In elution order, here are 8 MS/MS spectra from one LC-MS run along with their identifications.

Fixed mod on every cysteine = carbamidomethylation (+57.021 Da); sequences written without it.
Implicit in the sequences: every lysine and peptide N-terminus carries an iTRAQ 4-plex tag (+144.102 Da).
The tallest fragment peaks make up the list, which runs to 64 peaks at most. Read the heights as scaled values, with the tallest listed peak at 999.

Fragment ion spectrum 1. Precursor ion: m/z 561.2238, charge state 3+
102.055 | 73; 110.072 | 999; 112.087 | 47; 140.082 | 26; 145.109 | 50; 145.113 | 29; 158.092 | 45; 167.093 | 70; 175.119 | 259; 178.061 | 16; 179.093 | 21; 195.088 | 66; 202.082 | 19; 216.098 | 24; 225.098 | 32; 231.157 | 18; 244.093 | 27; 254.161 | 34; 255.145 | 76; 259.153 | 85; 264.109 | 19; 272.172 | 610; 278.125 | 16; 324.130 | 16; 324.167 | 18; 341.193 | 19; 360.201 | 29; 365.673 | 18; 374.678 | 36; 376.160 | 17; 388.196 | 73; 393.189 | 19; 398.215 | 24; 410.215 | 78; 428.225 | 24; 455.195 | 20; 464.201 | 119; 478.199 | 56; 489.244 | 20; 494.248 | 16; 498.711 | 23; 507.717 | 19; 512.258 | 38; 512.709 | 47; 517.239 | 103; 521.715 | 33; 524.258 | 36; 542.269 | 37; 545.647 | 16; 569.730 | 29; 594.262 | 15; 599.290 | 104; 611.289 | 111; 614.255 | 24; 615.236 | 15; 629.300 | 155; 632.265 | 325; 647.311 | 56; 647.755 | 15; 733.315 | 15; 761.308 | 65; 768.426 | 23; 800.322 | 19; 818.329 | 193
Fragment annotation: y1+ +R (175.119), y2+ +P (272.172), b1+ +N (259.153), b2+ +E (388.196), b3+ +E (517.239), b4+ +D (632.265), b5+ +E (761.308), b6+ +G (818.329), b7++ +H (478.199), b8++ +S (521.715), y1-NH3+ (158.092), y2-H2O+ (254.161), y2-NH3+ (255.145), y3-H3PO4+ (341.193), y4-H3PO4+ (428.225), y5-H3PO4+ (542.269), y6-H3PO4+ (629.300), b4-H2O+ (614.255), b4-NH3+ (615.236), b6-H2O+ (800.322), b8-H2O++ (512.709), b9-H2O++ (569.730), a1+ (231.157), a2+ (360.201), a3+ (489.244), a5+ (733.315), int GH-CO (167.093), int GH (195.088), int SN (202.082), int HS (225.098), int EGH (324.130), immonium E (102.055), immonium H (110.072), immonium R-NH3 (112.087), intact tag (145.109)
Likeliest peptide: NEEDEGHSNSS[Phospho]PR (0.98)
Intensity explained: 79%; Protein match: Heterogeneous nuclear ribonucleoprotein D0 (Hnrnpd, Q60668); Location: 73-85

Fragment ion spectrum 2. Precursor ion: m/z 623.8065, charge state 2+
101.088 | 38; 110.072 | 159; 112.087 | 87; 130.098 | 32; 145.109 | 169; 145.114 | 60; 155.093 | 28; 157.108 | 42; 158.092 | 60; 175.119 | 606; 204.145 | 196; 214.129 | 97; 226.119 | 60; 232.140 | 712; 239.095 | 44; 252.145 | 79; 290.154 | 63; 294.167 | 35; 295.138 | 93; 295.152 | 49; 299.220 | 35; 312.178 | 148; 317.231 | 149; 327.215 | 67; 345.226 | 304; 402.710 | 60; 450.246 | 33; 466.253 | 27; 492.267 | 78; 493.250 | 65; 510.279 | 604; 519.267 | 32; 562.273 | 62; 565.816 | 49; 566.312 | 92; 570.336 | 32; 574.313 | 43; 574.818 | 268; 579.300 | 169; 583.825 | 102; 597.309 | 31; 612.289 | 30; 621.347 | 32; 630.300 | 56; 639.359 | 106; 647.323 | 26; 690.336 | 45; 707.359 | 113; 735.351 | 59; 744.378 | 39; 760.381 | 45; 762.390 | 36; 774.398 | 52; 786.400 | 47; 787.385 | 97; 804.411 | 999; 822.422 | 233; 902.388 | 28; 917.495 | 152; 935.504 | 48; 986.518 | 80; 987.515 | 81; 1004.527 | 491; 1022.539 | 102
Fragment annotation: y1+ +R (175.119), y2+ +H (312.178), y4+ +PT (510.279), y7+ +PQS[Phospho] (902.388), b1+ +S (232.140), b2+ +L (345.226), b4+ +PQ (570.336), y1-H2O+ (157.108), y1-NH3+ (158.092), y2-H2O+ (294.167), y2-NH3+ (295.152), y4-H2O+ (492.267), y4-NH3+ (493.250), y5-H3PO4+ (579.300), y5-H3PO4++ (290.154), y6-H3PO4+ (707.359), y7-H3PO4+ (804.411), y7-H3PO4++ (402.710), y8-H3PO4+ (917.495), b2-H2O+ (327.215), b5-H3PO4+ (639.359), a1+ (204.145), a2+ (317.231), precursor-H3PO4++ (574.818), int PQ (226.119), immonium H (110.072), immonium R-NH3 (112.087), intact tag (145.109)
Likeliest peptide: SLPQS[Phospho]PTHR (0.99)
Intensity explained: 68%; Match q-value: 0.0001; Protein match: Caskin-1 (Caskin1, Q6P9K8); Location: 824-832

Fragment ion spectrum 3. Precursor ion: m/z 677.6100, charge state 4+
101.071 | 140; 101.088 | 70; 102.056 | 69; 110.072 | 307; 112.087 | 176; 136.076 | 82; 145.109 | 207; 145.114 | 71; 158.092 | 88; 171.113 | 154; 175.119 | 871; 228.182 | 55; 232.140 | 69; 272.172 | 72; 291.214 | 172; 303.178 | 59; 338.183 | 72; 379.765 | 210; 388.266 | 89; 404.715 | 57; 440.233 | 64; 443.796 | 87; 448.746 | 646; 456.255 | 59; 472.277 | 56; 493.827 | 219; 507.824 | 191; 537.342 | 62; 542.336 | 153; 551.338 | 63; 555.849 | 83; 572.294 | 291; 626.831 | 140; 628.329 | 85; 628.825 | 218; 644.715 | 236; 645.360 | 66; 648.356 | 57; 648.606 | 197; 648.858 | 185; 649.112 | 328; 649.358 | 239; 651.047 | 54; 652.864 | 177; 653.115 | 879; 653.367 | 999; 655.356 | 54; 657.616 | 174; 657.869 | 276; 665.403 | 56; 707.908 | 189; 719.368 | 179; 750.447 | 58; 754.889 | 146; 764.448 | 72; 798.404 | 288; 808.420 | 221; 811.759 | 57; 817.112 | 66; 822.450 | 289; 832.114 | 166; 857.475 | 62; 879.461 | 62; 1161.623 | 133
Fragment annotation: y1+ +R (175.119), y2+ +Y (338.183), y4+ +PH (572.294), y7++ +APR (448.746), y11++ (626.831), y13++ +GQ (719.368), y14++ +A (754.889), y15++ +S (798.404), b14+++ (628.329), y1-NH3+ (158.092), y6-NH3+ (808.420), y6-NH3++ (404.715), y7-NH3+ (879.461), y7-NH3++ (440.233), b3-H3PO4++ (379.765), b4-H3PO4++ (443.796), b5-H3PO4++ (507.824), b6-H3PO4++ (551.338), b8-H2O++ (655.356), b10-H3PO4++ (707.908), b11-H3PO4++ (764.448), precursor-H3PO4++++ (653.115), int GL (171.113), immonium Q (101.071), immonium E (102.056), immonium H (110.072), immonium R-NH3 (112.087), immonium Y (136.076), intact tag (145.109), precursor-H3PO4++++ 13C (653.367)
Likeliest peptide: KKS[Phospho]QQSAGQGLGEAPRPHYR (0.98)
Intensity explained: 62%; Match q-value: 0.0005; Protein match: Breakpoint cluster region protein (Bcr, Q6PAJ1); Location: 214-233

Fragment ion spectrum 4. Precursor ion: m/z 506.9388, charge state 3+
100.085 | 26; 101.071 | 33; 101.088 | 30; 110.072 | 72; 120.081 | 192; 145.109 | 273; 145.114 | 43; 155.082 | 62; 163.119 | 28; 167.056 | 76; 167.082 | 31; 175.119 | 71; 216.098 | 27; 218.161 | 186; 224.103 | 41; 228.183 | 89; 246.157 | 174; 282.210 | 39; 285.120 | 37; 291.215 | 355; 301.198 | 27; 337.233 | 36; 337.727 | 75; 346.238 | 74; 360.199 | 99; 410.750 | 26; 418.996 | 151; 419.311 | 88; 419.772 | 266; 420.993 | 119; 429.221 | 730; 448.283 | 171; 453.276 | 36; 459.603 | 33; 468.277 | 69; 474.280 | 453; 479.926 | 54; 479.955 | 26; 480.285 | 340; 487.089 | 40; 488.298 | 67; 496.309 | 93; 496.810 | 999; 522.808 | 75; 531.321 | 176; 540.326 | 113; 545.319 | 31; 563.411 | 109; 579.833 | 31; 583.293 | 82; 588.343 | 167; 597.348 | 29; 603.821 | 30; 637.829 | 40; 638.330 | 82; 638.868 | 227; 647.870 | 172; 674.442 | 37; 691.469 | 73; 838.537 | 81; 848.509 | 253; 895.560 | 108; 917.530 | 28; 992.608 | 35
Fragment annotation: y1+ +K (291.215), y2+ +K (563.411), y2++ (282.210), y3+ +Q (691.469), y3++ (346.238), y4+ +F (838.537), y4++ (419.772), y5+ +G (895.560), y5++ (448.283), y6+ +P (992.608), y6++ (496.810), b1+ +T (246.157), b2+ +N (360.199), y3-NH3+ (674.442), y3-NH3++ (337.727), y6-NH3++ (488.298), y7-H3PO4++ (531.321), y8-H3PO4++ (588.343), b3-H3PO4+ (429.221), b5-H3PO4+ (583.293), a1+ (218.161), precursor-H3PO4+++ (474.280), int PG (155.082), immonium Q (101.071), immonium F (120.081), intact tag (145.109)
Likeliest peptide: TNS[Phospho]PGFQKK (0.99)
Intensity explained: 64%; Protein match: RNA-binding protein 26 (Rbm26, Q6NZN0); Location: 521-529

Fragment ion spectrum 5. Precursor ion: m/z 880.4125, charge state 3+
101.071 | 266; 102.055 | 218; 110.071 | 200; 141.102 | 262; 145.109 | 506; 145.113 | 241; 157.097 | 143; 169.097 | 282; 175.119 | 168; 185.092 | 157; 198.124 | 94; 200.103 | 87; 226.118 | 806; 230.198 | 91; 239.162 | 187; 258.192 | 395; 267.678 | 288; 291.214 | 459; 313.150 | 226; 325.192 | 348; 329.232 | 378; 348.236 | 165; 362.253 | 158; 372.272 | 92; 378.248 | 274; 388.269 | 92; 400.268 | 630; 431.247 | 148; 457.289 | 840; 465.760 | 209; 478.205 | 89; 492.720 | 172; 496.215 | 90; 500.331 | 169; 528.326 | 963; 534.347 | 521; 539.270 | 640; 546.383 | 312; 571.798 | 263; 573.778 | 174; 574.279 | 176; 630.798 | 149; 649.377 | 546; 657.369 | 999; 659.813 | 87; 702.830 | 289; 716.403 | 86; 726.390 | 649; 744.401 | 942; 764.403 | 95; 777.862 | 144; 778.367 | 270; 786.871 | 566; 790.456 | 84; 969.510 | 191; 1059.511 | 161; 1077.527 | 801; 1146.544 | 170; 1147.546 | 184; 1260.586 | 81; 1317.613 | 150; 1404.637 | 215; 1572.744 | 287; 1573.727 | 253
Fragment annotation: y1+ +K (291.214), y2+ +S (378.248), y3+ +R (534.347), y3++ (267.678), y4+ +D (649.377), y4++ (325.192), y5+ +D (764.403), y8+ +PSE (1077.527), y8++ (539.270), b1+ +L (258.192), b2+ +A (329.232), b3+ +A (400.268), b4+ +G (457.289), b5+ +A (528.326), b6+ +E (657.369), b7+ +S (744.401), b9+ +PQ (969.510), y8-H2O+ (1059.511), y9-H3PO4+ (1146.544), y9-H3PO4++ (573.778), y10-H3PO4+ (1260.586), y10-H3PO4++ (630.798), y11-H3PO4+ (1317.613), y12-H3PO4+ (1404.637), y12-H3PO4++ (702.830), y14-H3PO4+ (1572.744), y14-H3PO4++ (786.871), b7-H2O+ (726.390), a1+ (230.198), a3+ (372.272), a5+ (500.331), a7+ (716.403), int PA-CO (141.102), int SP-CO (157.097), int PA (169.097), int SP (185.092), int PQ-CO (198.124), int AAG (200.103), int PQ (226.118), int SPQ (313.150), immonium Q (101.071), immonium E (102.055), intact tag (145.109), y9-H3PO4++ 13C (574.279), y9-H3PO4+ 13C (1147.546)
Likeliest peptide: LAAGAESPQPASGNS[Phospho]PSEDDRSK (0.99)
Intensity explained: 83%; Protein match: Protein kinase C epsilon type (Prkce, P16054); Location: 323-345

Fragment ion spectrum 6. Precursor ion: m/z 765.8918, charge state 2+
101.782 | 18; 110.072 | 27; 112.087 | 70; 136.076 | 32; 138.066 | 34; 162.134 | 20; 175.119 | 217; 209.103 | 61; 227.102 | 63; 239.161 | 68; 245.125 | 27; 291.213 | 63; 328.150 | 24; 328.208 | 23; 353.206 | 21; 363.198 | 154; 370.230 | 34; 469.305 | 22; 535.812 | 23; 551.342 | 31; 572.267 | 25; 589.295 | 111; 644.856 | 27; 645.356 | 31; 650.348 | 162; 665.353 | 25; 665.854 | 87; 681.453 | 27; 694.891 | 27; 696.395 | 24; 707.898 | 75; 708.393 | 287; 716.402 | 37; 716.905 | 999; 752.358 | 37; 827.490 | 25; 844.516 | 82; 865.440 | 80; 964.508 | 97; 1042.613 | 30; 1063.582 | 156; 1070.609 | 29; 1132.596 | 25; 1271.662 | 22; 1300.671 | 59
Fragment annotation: y1+ +R (175.119), y3+ +TS (363.198), y5+ +PE (589.295), y6+ +Y (752.358), y7+ +L (865.440), y8+ +V (964.508), y9+ +V (1063.582), y2-NH3+ (245.125), y5-NH3+ (572.267), b2-H3PO4+ (370.230), b3-H3PO4+ (469.305), b5-H3PO4+ (681.453), b6-H3PO4+ (844.516), b8-H3PO4+ (1070.609), b8-H3PO4++ (535.812), precursor-H3PO4++ (716.905), int PE (227.102), int PET (328.150), immonium R-NH3 (112.087), immonium Y (136.076)
Likeliest peptide: S[Phospho]RVVLYPETSR (0.99)
Intensity explained: 64%; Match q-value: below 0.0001; Protein match: Torsin-4A (Tor4a, Q8BH02); Location: 92-102

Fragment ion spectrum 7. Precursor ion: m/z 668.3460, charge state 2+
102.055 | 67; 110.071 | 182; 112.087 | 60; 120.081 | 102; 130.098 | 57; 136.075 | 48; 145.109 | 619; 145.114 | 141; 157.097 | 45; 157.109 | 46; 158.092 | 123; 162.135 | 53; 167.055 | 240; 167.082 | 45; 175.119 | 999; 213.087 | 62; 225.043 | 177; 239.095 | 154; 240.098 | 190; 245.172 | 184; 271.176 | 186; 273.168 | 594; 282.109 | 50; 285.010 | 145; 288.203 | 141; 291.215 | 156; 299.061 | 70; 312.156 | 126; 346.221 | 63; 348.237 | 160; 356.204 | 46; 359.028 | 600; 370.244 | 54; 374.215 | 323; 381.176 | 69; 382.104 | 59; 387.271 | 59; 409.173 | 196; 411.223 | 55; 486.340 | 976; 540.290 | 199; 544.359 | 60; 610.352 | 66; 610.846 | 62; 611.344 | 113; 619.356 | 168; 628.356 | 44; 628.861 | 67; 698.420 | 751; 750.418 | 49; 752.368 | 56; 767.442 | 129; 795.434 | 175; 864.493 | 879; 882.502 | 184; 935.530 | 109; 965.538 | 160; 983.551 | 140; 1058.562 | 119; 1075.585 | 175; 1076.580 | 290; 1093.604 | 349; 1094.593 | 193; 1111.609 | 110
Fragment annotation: y1+ +R (175.119), y2+ +L (288.203), y3+ +V (387.271), y4+ +V (486.340), y6+ +PD (698.420), b1+ +Q (273.168), b2+ +T (374.215), y1-H2O+ (157.109), y1-NH3+ (158.092), y2-NH3+ (271.176), y3-NH3+ (370.244), y7-H3PO4+ (767.442), y8-H3PO4+ (864.493), y9-H3PO4+ (965.538), b2-H2O+ (356.204), b4-H3PO4+ (540.290), b6-H3PO4+ (752.368), a1+ (245.172), a2+ (346.221), precursor-H3PO4++ (619.356), int PD (213.087), int PDV (312.156), int PDVV (411.223), immonium R-NH3 (112.087), intact tag (145.109)
Likeliest peptide: QTPS[Phospho]PDVVLR (0.99)
Intensity explained: 57%; Protein match: LIM and calponin homology domains-containing protein 1 (Limch1, Q3UH68); Location: 214-223

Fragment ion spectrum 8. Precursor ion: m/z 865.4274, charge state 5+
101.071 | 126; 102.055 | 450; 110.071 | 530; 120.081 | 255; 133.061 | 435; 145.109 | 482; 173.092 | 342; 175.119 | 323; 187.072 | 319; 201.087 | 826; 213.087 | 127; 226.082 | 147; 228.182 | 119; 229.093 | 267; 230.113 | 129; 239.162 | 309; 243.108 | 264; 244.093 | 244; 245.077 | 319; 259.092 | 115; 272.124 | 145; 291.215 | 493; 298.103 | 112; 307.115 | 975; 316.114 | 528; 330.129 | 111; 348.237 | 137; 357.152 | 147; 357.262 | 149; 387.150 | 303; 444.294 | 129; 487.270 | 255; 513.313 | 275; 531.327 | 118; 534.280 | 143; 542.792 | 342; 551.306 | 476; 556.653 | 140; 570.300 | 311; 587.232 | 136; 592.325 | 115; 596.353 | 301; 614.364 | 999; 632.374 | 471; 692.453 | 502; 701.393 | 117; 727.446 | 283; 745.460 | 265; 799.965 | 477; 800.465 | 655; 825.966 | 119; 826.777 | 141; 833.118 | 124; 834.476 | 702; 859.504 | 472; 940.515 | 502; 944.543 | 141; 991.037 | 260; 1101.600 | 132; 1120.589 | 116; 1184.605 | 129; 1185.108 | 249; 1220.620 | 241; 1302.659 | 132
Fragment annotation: y1+ +K (291.215), y3+ +KE (692.453), y5+ +HD (944.543), y10++ (799.965), b2+ +VL (357.262), b3+ +S (444.294), b4+ +S (531.327), b5+ +T (632.374), b6+ +I (745.460), b7+ +N (859.504), b9+ +NQ (1101.600), y11-H3PO4++ (834.476), y13-H3PO4++ (940.515), y14-H3PO4++ (991.037), y17-H3PO4++ (1184.605), b4-H2O+ (513.313), b5-H2O+ (614.364), b6-H2O+ (727.446), int AEA (272.124), int EAD-H2O (298.103), int EAD (316.114), int AEE (330.129), int NNQ (357.152), int AEAD (387.150), immonium Q (101.071), immonium E (102.055), immonium H (110.071), intact tag (145.109), y10++ 13C (800.465), y17-H3PO4++ 13C (1185.108)
Likeliest peptide: VLSSTINNQVAEADEAAEEETPDS[Phospho]PGVEKHDKEK (0.90)
Intensity explained: 54%; Protein match: Rho GTPase-activating protein 12 (Arhgap12, Q8C0D4); Location: 561-594

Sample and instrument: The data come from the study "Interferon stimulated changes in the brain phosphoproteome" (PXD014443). The sample was obtained from Mus musculus. Sample conditions: material: primary astrocytes; extract: singly phosphorylated peptides; fraction: 2. Proteins were cut into peptides with trypsin. Analysis was carried out on Q Exactive.